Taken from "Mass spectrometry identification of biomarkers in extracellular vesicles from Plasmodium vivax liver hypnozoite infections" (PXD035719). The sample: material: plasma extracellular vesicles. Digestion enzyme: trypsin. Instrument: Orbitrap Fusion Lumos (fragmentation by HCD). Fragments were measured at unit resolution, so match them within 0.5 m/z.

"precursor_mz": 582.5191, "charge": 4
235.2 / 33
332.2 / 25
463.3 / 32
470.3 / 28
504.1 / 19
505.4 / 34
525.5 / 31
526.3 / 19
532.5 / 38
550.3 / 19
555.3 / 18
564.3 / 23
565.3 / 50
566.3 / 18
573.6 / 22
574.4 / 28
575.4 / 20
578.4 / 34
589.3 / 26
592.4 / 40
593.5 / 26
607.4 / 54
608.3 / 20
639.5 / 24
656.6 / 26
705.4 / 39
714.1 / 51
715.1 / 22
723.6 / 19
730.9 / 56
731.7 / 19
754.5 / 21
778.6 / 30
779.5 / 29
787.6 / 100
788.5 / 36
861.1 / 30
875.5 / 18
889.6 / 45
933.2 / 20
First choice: unknown
Measured neutral mass: 2326.047 Da